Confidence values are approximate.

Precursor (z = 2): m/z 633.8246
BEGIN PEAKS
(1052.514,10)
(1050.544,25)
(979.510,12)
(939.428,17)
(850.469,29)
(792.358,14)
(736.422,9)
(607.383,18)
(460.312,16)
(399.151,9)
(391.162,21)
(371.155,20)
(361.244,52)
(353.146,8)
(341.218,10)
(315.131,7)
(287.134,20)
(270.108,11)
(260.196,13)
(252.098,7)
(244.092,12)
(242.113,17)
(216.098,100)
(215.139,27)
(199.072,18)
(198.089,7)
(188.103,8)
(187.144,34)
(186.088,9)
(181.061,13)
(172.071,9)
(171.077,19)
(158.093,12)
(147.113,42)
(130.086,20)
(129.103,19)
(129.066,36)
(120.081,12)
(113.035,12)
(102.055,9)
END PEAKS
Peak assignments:
m/z 216.098: b2
m/z 361.244: y3
m/z 147.113: y1
m/z 187.144: int TI-CO
m/z 850.469: y7
m/z 215.139: int TI
m/z 1050.544: y9
m/z 391.162: int NEF
m/z 287.134: b3
m/z 130.086: y1-NH3
m/z 129.103: y1-H2O
m/z 607.383: y5
m/z 199.072: b2-NH3
m/z 460.312: y4
m/z 260.196: y2
m/z 244.092: int EN
m/z 120.081: imm(F)
m/z 979.510: y8
m/z 158.093: int NA-CO
m/z 270.108: b3-NH3
m/z 736.422: y6
m/z 186.088: int NA
m/z 399.151: b4-NH3
m/z 102.055: imm(E)
m/z 188.103: a2
m/z 198.089: b2-H2O
m/z 315.131: int NAE
Match: TNAENEFVTIK selected as M+1 [probable]
Mods: none
Formula: C55H88N14O20
Calculated mass: 1264.6299 Da
Residues the ladder does not order: T1-N2

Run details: Proteolysis was carried out with trypsin. Fragmentation: HCD; instrument: Q Exactive HF.